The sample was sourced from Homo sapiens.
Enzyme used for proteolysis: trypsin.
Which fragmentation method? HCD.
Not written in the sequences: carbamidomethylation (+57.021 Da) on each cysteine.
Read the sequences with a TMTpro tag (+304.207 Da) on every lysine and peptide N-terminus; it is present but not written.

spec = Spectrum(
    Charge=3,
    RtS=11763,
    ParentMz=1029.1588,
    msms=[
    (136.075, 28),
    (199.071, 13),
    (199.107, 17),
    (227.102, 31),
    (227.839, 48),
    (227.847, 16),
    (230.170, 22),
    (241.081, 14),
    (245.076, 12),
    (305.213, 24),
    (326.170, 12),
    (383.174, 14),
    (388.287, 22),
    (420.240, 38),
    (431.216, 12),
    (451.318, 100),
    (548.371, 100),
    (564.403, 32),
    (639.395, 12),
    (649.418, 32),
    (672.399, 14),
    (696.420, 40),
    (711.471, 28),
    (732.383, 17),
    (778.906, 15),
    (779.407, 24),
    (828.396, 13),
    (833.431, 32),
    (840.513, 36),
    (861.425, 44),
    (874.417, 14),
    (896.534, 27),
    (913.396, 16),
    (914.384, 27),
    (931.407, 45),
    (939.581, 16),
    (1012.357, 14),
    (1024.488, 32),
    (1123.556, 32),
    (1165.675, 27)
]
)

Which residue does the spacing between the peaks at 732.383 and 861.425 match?
The match is glutamate (E): gap 129.042, residue mass 129.043.

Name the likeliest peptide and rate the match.
DPSQEYVAS[Phospho]EGEEDPEVEFLK
Estimated probability: 90%
Also possible: none found

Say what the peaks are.
immonium Y 136.08 | whole tag 305.21 | PEV internal 326.17 | b1 420.24 | y1 451.32 | y2 564.40 | y3 711.47 | b4 732.38 | a5 833.43 | y4 840.51 | b5 861.43 | y5 939.58 | b6 1024.49 | b7 1123.56 | y7 1165.68

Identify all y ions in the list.
y1, y2, y3, y4, y5 and y7.

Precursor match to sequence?
The mass error is +6.3 ppm, as the calculated m/z is 1029.1523.